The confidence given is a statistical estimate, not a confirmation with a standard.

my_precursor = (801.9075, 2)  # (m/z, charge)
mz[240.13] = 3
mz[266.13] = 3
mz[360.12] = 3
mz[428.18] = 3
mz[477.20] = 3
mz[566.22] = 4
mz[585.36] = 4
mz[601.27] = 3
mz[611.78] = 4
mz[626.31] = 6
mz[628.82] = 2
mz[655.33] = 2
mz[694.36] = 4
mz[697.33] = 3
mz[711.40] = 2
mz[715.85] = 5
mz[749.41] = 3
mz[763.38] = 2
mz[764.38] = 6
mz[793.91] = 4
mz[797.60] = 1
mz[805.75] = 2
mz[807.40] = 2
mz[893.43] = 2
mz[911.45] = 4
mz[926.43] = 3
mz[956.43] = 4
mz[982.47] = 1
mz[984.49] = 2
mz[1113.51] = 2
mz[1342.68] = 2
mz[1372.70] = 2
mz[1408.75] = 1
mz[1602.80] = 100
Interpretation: H(cam)ALLEADVAAHQDR 20% / (cam)-HALLEADVAAHQDR 20% / something else 60%
The site of the modification is ambiguous.
Precursor neutral mass: 1601.800 Da
Fragment matches (first sequence): 266.13 = b2; 626.31 = y5; 697.33 = y6; 807.40 = b7; 893.43 = y8-H2O; 911.45 = y8; 982.47 = y9; 1408.75 = y13

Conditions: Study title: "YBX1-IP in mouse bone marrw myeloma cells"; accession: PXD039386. Origin (species): Mus musculus. The sample: material: bone marrow myeloma cells; treatment: immunoprecipitation with anti-YBX1 antibody; extract: YBX1 immunoprecipitate, in-gel trypsin digest. Digestion protease: trypsin. Spectra were recorded on Q Exactive HF using CID fragmentation.